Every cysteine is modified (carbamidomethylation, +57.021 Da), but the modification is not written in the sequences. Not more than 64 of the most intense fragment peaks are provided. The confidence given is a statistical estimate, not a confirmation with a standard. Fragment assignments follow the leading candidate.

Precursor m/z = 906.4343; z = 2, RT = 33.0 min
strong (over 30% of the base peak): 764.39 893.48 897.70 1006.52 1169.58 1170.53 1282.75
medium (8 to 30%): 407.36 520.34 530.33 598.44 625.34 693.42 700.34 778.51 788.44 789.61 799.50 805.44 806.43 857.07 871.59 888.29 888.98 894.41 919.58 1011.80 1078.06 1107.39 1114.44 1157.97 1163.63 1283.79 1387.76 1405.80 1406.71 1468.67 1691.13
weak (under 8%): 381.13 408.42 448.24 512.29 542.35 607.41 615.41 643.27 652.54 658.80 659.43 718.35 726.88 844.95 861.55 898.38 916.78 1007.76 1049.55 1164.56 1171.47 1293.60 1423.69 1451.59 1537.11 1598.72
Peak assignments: y3+ at 407.36 | y4+ at 520.34 | y6+ at 764.39 | y7+ at 893.48 | y8+ at 1006.52 | y9+ at 1169.58 | y10+ at 1282.75 | y12+ at 1468.67 | y13++ at 799.50 | b5+ at 530.33 | b6+ at 643.27 | b7+ at 806.43 | b8+ at 919.58 | b10+ at 1163.63 | b12+ at 1405.80 | b5-H2O+ at 512.29 | b6-H2O+ at 625.34 | b7-H2O+ at 788.44 | b12-H2O+ at 1387.76 | a6+ at 615.41 | precursor-H2O++ at 897.70 | y7+ isotope at 894.41 | b10+ isotope at 1164.56 | y9+ isotope at 1170.53 | y10+ isotope at 1283.79
Rank 1: ITEGEIYIEDELMEK
Estimated confidence: confident, 99%
Molecular formula: C79H126N16O30S; Monoisotopic mass: 1810.8546 Da; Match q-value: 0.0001; Observed mass: 1810.854 Da

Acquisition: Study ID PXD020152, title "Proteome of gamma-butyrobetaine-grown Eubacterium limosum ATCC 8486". The sample was sourced from Eubacterium limosum. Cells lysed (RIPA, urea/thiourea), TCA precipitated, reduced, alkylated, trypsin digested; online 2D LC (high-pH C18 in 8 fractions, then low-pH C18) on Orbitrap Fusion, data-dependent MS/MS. Cleaved with trypsin. Mass spectrometer: Orbitrap Fusion. Expect fragment mass errors of up to 0.5 m/z.